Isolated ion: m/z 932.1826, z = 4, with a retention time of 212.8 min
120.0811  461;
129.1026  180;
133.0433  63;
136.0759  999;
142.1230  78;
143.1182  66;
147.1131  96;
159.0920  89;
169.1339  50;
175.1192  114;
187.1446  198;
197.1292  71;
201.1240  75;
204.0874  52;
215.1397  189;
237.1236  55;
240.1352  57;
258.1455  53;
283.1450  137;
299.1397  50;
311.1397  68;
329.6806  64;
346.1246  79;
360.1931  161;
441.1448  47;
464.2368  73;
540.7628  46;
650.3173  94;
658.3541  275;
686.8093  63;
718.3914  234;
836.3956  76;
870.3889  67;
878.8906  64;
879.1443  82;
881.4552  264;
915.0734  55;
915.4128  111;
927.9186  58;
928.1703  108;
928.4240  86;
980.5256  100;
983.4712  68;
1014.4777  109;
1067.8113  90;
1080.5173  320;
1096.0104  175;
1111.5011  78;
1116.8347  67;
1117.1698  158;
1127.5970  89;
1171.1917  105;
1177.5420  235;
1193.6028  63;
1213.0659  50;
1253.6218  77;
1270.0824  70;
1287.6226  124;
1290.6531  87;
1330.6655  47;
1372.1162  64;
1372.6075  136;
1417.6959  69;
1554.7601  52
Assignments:
mz,ion
120.0811,immonium F
129.1026,y1-H2O
136.0759,immonium Y
147.1131,y1
159.0920,immonium W
187.1446,a2
197.1292,b2-H2O
215.1397,b2
258.1455,y2-H2O
283.1450,int YF-CO
311.1397,int YF
346.1246,int TED
360.1931,b3-H2O
464.2368,y4
540.7628,y8^2
650.3173,y5
836.3956,y6
870.3889,b7
915.0734,b22^3
915.4128,b22^3 M+1
927.9186,precursor-NH3^4
928.1703,precursor-NH3^4 M+1
928.4240,precursor-NH3^4 M+2
983.4712,b8
1014.4777,y15^2
1067.8113,y25^3
1080.5173,y8
1096.0104,y16^2
1116.8347,y26^3
1117.1698,y26^3 M+1
1171.1917,y27^3
1177.5420,y17^2
1193.6028,y9
1213.0659,y18^2
1270.0824,y19^2
1330.6655,y10
1372.1162,b22^2
1372.6075,b12
1417.6959,y11
1554.7601,y12
Rank 1: LTYFTEDIGM(+15.99)NAYYYYFHSHLPFWWTSEK [99%]
Modified residues: oxidation on M10
Formula: C181H233N37O48S
Theoretical neutral mass: 3724.6649 Da
Precursor error: +9.7 ppm
Share of listed intensity explained: 70%
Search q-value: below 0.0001
Measured neutral mass: 3724.701 Da
Stretches of unproven order: L1-T2, T5-D7, G9-M10, Y15-F17, T26-E28

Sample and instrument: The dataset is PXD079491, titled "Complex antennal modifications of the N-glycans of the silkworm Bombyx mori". The material is from Bombyx mori. The study characterises the N-glycome and N-glycoproteome of the silkworm Bombyx mori larvae and pupae, including virus-susceptible and virus-resistant strains, and finds glucuronylated and phosphorylcholine-modified glycans. The deposited run is a HILIC-enriched tryptic glycopeptide sample used to identify which proteins carry these glycans. Enzyme used for proteolysis: trypsin. Instrument: Q Exactive HF; fragmentation: HCD.